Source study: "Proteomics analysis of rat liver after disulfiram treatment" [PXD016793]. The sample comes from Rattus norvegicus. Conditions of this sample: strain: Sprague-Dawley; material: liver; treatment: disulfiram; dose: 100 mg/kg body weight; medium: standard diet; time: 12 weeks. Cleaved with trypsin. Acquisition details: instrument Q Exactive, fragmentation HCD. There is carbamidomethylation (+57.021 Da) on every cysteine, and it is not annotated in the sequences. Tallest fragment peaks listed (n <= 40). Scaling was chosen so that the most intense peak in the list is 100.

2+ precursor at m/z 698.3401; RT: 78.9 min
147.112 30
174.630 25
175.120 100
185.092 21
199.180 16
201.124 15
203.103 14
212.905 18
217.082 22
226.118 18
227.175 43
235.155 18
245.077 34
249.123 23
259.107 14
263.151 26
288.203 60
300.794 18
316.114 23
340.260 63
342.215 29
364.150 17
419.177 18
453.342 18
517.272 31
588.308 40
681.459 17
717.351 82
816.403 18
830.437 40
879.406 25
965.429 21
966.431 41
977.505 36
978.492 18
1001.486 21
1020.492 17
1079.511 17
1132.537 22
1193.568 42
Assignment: TTSEFIEAGGDIR
Confidence: 0.99
Modifications: none
Calculated monoisotopic mass: 1394.6678 Da
Error: -1.5 ppm
Protein match: Fibrinogen alpha chain (Fga, P06399)
Residues: 24-36
Precursor neutral mass: 1394.666 Da
Peptide ends: one end was not made by the enzyme
Order not shown by the fragments: S3-E4, G9-D11
Annotated peaks:
175.120  y1
185.092  b2-H2O
203.103  b2
217.082  SE internal
288.203  y2
364.150  SEF internal
419.177  b4
517.272  y5
588.308  y6
717.351  y7
830.437  y8
879.406  b8
977.505  y9
1193.568  y11